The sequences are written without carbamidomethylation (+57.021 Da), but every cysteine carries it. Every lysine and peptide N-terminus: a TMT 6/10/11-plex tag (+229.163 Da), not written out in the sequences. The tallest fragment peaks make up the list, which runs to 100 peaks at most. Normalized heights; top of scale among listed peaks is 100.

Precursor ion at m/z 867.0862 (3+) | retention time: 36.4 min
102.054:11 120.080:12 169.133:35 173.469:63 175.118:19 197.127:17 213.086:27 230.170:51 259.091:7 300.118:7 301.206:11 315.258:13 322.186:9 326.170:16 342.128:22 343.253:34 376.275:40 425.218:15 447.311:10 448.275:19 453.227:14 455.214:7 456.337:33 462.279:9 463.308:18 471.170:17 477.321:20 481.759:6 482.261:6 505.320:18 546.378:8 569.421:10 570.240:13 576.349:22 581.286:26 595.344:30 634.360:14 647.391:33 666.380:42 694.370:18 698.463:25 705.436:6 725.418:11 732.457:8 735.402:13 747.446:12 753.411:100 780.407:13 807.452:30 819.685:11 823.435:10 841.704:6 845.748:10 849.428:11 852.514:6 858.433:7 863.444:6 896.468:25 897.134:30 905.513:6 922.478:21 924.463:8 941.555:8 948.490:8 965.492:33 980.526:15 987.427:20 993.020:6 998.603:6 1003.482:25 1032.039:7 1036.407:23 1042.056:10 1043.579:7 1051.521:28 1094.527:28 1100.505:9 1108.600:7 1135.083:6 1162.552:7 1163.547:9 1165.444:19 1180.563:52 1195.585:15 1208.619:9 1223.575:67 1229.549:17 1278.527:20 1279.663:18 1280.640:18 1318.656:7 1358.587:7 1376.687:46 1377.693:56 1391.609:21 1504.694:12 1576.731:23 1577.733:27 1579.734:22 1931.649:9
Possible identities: {"AFFASPDEEPVEEDLIQMFR": "high"}
Modified residues: only the fixed ones | Calculated mass: 2598.2515 Da | Error: -5.7 ppm | Share of listed intensity explained: 45% | Cleavages seen: 17 of 19 | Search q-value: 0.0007 | Protein match: tRNA a64-2'-o-ribosylphosphate transferase-like protein (CTHT_0065760, G0SGB8) | Position in protein: 283-302 | Precursor neutral mass: 2598.237 Da | Stretches of unproven order: P6-D7, P10-V11
Ions assigned: b5 (753.411), b9 (1223.575), y11 iso1 (1377.693), y9 (1180.563), intact tag (230.170), y11 (1376.687), b4 (666.380), b7 (965.492), b3 (595.344), y6 (807.452), y8 (1051.521), b8 (1094.527), y4 (581.286), internal PDE (342.128), y7 (922.478), b2 (448.275), y1 (175.118), y5 (694.370), internal PDEE (471.170), internal EPV (326.170), a9 (1195.585), y3 (453.227), internal PVEED (570.240), b5-H2O (735.402), imm(F) (120.080), a5 (725.418), b1 (301.206), imm(E) (102.054), y9-NH3 (1163.547), y2 (322.186), y9-H2O (1162.552), internal EEPV (455.214), internal SPD (300.118)

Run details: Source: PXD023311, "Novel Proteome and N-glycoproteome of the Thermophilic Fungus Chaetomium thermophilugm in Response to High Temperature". Derived from Thermochaetoides thermophila. Sample conditions: strain: CGMCC 3.17990; material: mycelium; medium: CCM medium; time: 3 days growth; temperature: 30, 50 and 55 °C mixed in one TMT set; fraction: 8. Proteins were digested with trypsin. The mass spectrometer used was Q Exactive Plus, with HCD as the fragmentation method.